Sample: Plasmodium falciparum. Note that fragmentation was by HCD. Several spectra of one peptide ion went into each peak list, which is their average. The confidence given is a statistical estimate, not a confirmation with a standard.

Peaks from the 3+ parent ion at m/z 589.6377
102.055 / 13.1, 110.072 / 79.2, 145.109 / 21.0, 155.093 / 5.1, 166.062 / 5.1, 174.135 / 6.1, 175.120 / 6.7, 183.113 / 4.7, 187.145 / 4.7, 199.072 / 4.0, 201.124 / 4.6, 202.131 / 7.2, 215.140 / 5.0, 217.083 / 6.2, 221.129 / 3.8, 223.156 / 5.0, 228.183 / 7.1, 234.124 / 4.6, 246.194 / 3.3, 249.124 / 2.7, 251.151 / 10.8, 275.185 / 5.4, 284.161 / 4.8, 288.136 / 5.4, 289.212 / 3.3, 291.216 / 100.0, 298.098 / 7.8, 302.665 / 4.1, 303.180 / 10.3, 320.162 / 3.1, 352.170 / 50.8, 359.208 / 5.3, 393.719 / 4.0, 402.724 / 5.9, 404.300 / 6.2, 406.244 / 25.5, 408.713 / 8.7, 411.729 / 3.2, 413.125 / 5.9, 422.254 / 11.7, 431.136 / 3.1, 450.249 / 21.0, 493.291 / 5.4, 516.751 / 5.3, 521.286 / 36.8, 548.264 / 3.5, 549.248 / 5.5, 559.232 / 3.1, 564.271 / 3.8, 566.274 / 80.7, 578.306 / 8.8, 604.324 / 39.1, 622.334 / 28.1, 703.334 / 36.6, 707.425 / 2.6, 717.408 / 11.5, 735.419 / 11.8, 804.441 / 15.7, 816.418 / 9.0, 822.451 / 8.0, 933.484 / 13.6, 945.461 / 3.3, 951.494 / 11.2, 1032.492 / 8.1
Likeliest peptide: (itraq4)-GTFATLSELHC(cam)DK(itraq4)
Chance of being right: 99%
Mods: an iTRAQ 4-plex tag on the N-terminus, carbamidomethylation on C11 and an iTRAQ 4-plex tag on K13 | Elemental formula: C71[13C]6H123N19[15N]2O24S | Theoretical neutral mass: 1765.8913 Da | Cleavages seen: 12 of 12 | Residues the ladder does not order: none
Fragment ions: 102.055 [imm(E)]; 110.072 [imm(H)]; 145.109 [cleaved tag]; 174.135 [a1+]; 183.113 [LS-H2O internal]; 187.145 [TL-CO internal]; 199.072 [SE-H2O internal]; 201.124 [LS internal]; 202.131 [b1+]; 215.140 [TL internal]; 217.083 [SE internal]; 221.129 [TF-CO internal]; 223.156 [LH-CO internal]; 249.124 [TF internal]; 251.151 [LH internal]; 275.185 [a2+]; 291.216 [y1+]; 298.098 [HC(cam) internal]; 303.180 [b2+]; 320.162 [TFA internal]; 352.170 [y4++]; 406.244 [y2+]; 408.713 [y5++]; 413.125 [HC(cam)D internal]; 422.254 [a3+]; 450.249 [b3+]; 493.291 [a4+]; 516.751 [y7++]; 521.286 [b4+]; 548.264 [y3-H2O+]; 549.248 [y3-NH3+]; 566.274 [y3+]; 604.324 [b5-H2O+]; 622.334 [b5+]; 703.334 [y4+]; 707.425 [a6+]; 717.408 [b6-H2O+]; 735.419 [b6+]; 804.441 [b7-H2O+]; 816.418 [y5+]; 822.451 [b7+]; 933.484 [b8-H2O+]; 945.461 [y6+]; 951.494 [b8+]; 1032.492 [y7+]